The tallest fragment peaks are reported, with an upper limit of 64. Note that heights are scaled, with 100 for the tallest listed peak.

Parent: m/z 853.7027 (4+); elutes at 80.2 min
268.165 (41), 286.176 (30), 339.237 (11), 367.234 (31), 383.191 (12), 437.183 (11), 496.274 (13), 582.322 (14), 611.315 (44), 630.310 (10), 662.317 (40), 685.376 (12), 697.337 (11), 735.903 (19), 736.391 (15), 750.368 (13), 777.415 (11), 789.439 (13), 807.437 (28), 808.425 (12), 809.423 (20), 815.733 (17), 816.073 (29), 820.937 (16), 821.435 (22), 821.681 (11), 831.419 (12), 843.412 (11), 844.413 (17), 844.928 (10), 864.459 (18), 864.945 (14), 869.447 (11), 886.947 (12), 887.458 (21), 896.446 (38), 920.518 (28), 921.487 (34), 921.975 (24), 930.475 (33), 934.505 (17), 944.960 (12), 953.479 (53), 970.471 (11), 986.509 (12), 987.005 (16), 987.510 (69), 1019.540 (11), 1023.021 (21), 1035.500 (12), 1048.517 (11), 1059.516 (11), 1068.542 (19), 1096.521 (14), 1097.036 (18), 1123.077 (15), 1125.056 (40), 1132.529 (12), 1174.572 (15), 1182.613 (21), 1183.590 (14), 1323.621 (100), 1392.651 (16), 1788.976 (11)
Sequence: LRPEDPVLKDLYLSWGTVLERDGHYAVAAK
Confidence: fairly confident
Molecular formula: C156H243N41O45 | Calculated mass: 3410.7987 Da | Precursor error: -5.0 ppm | Share of listed intensity explained: 19% | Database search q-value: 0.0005 | Source protein: Gem-associated protein 5 (GEMIN5, Q8TEQ6) | Location: 1015-1044 | Order taken from the database: L1-D5, P6-V7, W15-K30
Annotation: y16++ (886.947), y17++ +S (930.475), y18++ +L (987.005), y19++ +Y (1068.542), y21++ +DL (1182.613), y25+++ (934.505), b5+ (611.315), b7+ +PV (807.437), b8+ +L (920.518), b10++ +KD (582.322), y17-NH3++ (921.975)

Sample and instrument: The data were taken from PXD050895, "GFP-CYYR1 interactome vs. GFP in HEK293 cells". The sample was obtained from Homo sapiens. Conditions of this sample: strain: HEK293; material: cell lysate; extract: GFP-Trap affinity pull-down. The peptides come from proteins digested with trypsin. The instrument in this experiment was Q Exactive HF-X; ions were fragmented by HCD.